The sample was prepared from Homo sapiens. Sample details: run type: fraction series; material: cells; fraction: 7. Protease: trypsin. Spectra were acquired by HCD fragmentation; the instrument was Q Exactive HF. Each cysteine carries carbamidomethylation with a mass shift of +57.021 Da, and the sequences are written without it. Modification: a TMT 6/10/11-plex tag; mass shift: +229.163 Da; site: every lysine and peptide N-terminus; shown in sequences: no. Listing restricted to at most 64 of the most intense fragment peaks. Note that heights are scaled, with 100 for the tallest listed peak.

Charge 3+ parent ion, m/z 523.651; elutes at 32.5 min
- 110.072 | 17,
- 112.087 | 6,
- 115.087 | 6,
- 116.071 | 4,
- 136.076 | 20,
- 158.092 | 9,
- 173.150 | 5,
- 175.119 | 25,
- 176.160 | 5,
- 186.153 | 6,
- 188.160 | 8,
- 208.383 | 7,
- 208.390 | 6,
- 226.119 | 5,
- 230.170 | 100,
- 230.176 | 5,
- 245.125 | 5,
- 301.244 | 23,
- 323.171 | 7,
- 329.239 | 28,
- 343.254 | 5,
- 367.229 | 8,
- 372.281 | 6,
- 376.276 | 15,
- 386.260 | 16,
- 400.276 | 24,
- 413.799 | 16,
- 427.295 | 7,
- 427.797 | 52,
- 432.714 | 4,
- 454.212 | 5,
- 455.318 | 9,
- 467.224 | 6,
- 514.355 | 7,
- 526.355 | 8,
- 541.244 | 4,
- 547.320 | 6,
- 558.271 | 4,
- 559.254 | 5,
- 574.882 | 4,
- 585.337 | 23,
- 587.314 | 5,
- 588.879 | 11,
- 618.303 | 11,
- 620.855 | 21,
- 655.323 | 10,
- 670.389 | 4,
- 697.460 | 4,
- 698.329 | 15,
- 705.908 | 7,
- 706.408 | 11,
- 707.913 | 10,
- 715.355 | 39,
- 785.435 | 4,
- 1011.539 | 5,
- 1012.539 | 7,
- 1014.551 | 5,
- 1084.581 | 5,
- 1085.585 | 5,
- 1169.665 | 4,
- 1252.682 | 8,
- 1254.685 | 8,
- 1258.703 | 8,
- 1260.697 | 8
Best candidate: VAPKPPQMSR
Reliability: 99%
Chemical formula: C64[13C]8H123N17[15N]2O17S; Monoisotopic mass: 1567.9274 Da; Backbone bonds with an ion: 6 of 9; Taxon: Homo sapiens; Observed mass: 1567.931 Da; Order taken from the database: P3-K4, P6-Q7, M8-S9
Annotation: R-NH3 immonium 112.09, y1-NH3 158.09, y1 175.12, cleaved tag 230.17, y2-NH3 245.13, a1 301.24, int(PPQ) 323.17, b1 329.24, a2 372.28, b2 400.28, b4^2 427.80, int(PPQM) 454.21, int(APK) 526.36, int(PPQMS) 541.24, y8^2 585.34, b7^2 588.88, y5 618.30, y9^2 620.86, y6-NH3 698.33, y6 715.36, y8 1169.67